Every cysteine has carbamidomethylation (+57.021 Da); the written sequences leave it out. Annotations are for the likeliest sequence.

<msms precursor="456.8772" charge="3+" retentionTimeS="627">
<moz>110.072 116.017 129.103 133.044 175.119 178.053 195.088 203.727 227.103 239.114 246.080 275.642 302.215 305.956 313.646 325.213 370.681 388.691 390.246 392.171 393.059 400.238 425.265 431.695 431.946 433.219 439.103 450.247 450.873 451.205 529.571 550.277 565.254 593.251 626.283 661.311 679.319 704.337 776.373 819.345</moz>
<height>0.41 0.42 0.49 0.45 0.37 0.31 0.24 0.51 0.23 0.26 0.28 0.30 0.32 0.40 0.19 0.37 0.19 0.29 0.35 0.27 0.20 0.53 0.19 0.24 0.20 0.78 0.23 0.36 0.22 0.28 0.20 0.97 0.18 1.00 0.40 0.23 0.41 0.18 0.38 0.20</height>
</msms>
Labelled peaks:
m/z 175.119: y1
m/z 390.246: y3
m/z 550.277: y4
m/z 275.642: y4^2+
m/z 679.319: y5
m/z 776.373: y6
m/z 388.691: y6^2+
m/z 433.219: b3
m/z 593.251: b4
m/z 819.345: b6
m/z 661.311: y5-18
m/z 565.254: a4
m/z 450.873: precursor-18^3+
m/z 451.205: precursor-17^3+
m/z 227.103: int(PE)
m/z 133.044: imm C(cam)
Leading candidate: RFECPECSKR
P(correct): 0.99
PTMs: only the fixed ones
Calculated mass: 1367.6074 Da
Mass error: +1.7 ppm
Share of listed intensity explained: 47%
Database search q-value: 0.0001
From protein: Transcription factor Sp4 (SP4, Q02446)
Residues: 706-715
Observed mass: 1367.610 Da

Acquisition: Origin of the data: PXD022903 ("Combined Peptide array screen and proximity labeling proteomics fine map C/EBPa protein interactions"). Sample source (organism): Homo sapiens. Sample conditions: strain: NB4; material: cells; extract: neutravidin pulldown of biotinylated proteins; method: BioID, label-free DDA, Q Exactive HF-X. Proteolysis: trypsin. Fragmentation was done with HCD.